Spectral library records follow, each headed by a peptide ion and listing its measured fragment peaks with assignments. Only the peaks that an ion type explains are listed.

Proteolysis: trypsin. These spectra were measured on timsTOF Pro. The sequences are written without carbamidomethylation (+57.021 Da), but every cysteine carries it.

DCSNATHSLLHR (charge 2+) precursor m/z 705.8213
    248.065 10 [a_2]
    312.175 19 [y_2]
    425.254 20 [y_3]
    477.131 17 [b_4]
    520.174 12 [a_5]
    521.318 9 [y_4-NH3]
    524.780 13 [y_9++]
    538.347 25 [y_4]
    548.167 37 [b_5]
    559.793 18 [y_10-NH3++]
    568.287 12 [y_10++]
    625.372 86 [y_5]
    631.201 16 [b_6-H2O]
    639.793 13 [y_11-NH3++]
    648.309 41 [y_11++]
    648.809 60 [y_11++ 13C]
    649.215 10 [b_6]
    696.811 42 [parent-H2O++]
    697.315 58 [parent-NH3++]
    762.423 100 [y_6]
    786.289 15 [b_7]
    845.475 10 [y_7-H2O]
    856.289 13 [b_8-NH3]
    863.470 67 [y_7]
    873.304 13 [b_8]
    917.475 9 [y_8-NH3]
    934.517 46 [y_8]
    986.384 34 [b_9]
    1099.472 18 [b_10]
    1135.582 21 [y_10]
Est. probability: 99%

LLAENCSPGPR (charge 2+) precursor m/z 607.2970
    248.133 2 [y_5-H2O++]
    315.125 5 [int. AEN]
    394.176 5 [y_7++]
    426.240 14 [y_4]
    485.701 2 [y_9-NH3++]
    513.273 11 [y_5]
    524.265 2 [b_5-NH3]
    542.247 2 [y_10-NH3++]
    550.757 5 [y_10++]
    598.780 2 [parent-NH3++]
    656.274 4 [y_6-NH3]
    673.302 12 [y_6]
    787.345 33 [y_7]
    916.386 22 [y_8]
    942.425 2 [b_9]
    987.420 100 [y_9]
    1100.510 9 [y_10]
Est. probability: 99%